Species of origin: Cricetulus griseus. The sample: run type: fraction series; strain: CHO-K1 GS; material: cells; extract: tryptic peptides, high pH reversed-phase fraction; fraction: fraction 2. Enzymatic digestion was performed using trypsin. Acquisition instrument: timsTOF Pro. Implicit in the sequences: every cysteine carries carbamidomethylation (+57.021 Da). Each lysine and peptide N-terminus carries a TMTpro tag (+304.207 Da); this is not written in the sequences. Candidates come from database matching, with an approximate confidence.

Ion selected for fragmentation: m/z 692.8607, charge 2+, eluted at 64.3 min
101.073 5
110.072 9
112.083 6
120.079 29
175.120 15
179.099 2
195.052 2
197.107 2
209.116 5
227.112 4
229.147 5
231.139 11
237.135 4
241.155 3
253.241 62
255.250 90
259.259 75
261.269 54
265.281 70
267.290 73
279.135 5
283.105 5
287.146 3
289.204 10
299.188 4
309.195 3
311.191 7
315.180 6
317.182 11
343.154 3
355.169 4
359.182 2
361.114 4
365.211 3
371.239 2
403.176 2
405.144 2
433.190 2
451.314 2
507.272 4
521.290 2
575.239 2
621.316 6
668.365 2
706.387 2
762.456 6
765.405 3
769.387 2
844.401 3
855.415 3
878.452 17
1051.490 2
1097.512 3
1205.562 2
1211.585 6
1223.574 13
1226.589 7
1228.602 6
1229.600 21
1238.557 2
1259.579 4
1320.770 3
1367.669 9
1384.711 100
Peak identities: y1 175.120; y7 878.452; b2 507.272; b3 621.316; b5 855.415; b7 1097.512; parent 1384.711; immonium F 120.079
Sequence: SDNFSQNLR (tentative)
Observed mass: 1383.707 Da